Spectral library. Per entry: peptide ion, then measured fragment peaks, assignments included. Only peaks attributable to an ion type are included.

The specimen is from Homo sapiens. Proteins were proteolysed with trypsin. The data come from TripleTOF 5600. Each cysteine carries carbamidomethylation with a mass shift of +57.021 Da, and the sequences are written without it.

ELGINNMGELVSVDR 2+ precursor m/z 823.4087
m/z 86.098 intensiteit 39 "imm L/I"
m/z 175.119 intensiteit 72 "y1"
m/z 215.143 intensiteit 56 "a2"
m/z 225.124 intensiteit 85 "b2-H2O"
m/z 300.154 intensiteit 34 "b3"
m/z 389.208 intensiteit 21 "y3"
m/z 395.229 intensiteit 21 "b4-H2O"
m/z 476.250 intensiteit 93 "y4"
m/z 558.296 intensiteit 17 "y5-NH3"
m/z 575.325 intensiteit 60 "y5"
m/z 688.399 intensiteit 69 "y6"
m/z 856.439 intensiteit 23 "y8-H2O"
m/z 874.466 intensiteit 100 "y8"
m/z 1005.503 intensiteit 34 "y9"
m/z 1119.560 intensiteit 64 "y10"
m/z 1216.567 intensiteit 31 "y11-NH3"
m/z 1233.608 intensiteit 51 "y11"
m/z 1403.700 intensiteit 31 "y13"
Conf.: 99%

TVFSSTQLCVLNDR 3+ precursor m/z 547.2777
m/z 86.099 intensiteit 22 "imm L/I"
m/z 173.128 intensiteit 43 "a2"
m/z 175.116 intensiteit 13 "y1"
m/z 201.124 intensiteit 51 "b2"
m/z 348.195 intensiteit 18 "b3"
m/z 404.193 intensiteit 32 "y3"
m/z 435.227 intensiteit 11 "b4"
m/z 500.249 intensiteit 11 "y4-NH3"
m/z 504.251 intensiteit 13 "b5-H2O"
m/z 517.276 intensiteit 100 "y4"
m/z 541.282 intensiteit 10 "parent-H2O^3+"
m/z 605.300 intensiteit 9 "b6-H2O"
m/z 616.340 intensiteit 80 "y5"
m/z 751.354 intensiteit 11 "b7"
m/z 759.354 intensiteit 13 "y6-NH3"
m/z 776.383 intensiteit 89 "y6"
m/z 889.450 intensiteit 56 "y7"
m/z 1017.517 intensiteit 15 "y8"
m/z 1118.558 intensiteit 10 "y9"
Conf.: 99%

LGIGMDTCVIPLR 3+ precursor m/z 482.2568
m/z 86.096 intensiteit 19 "imm L/I"
m/z 175.117 intensiteit 11 "y1"
m/z 183.148 intensiteit 5 "int(IP-CO)"
m/z 193.132 intensiteit 5 "y3^2+"
m/z 211.144 intensiteit 5 "int(IP)"
m/z 217.081 intensiteit 3 "int(DT)"
m/z 228.131 intensiteit 3 "int(GIG)"
m/z 288.199 intensiteit 6 "y2"
m/z 368.230 intensiteit 9 "y3-NH3"
m/z 379.230 intensiteit 3 "y6^2+"
m/z 385.254 intensiteit 100 "y3"
m/z 417.181 intensiteit 3 "int(IGMD)"
m/z 498.337 intensiteit 23 "y4"
m/z 572.785 intensiteit 3 "y10-NH3^2+"
m/z 587.282 intensiteit 9 "b6"
m/z 597.404 intensiteit 43 "y5"
m/z 670.330 intensiteit 5 "b7-H2O"
m/z 688.324 intensiteit 5 "b7"
m/z 757.450 intensiteit 4 "y6"
m/z 858.487 intensiteit 5 "y7"
m/z 947.438 intensiteit 5 "b9"
m/z 1161.555 intensiteit 4 "y10"
Conf.: 99%

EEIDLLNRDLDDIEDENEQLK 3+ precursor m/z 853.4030
m/z 241.085 intensiteit 50 "b2-H2O"
m/z 259.092 intensiteit 59 "b2"
m/z 370.244 intensiteit 30 "y3-H2O"
m/z 388.261 intensiteit 21 "y3"
m/z 469.188 intensiteit 83 "b4-H2O"
m/z 499.283 intensiteit 30 "y4-H2O"
m/z 582.276 intensiteit 26 "b5-H2O"
m/z 760.391 intensiteit 29 "y6"
m/z 923.429 intensiteit 22 "y15^2+"
m/z 955.440 intensiteit 22 "b16-H2O^2+"
m/z 979.952 intensiteit 22 "y16^2+"
m/z 1004.457 intensiteit 100 "y8"
m/z 1094.043 intensiteit 29 "y18^2+"
m/z 1117.552 intensiteit 30 "y9"
m/z 1150.543 intensiteit 58 "y19^2+"
m/z 1232.581 intensiteit 37 "y10"
m/z 1347.576 intensiteit 25 "y11"
m/z 1423.660 intensiteit 88 "b12-H2O"
m/z 1441.665 intensiteit 50 "b12"
Conf.: 99%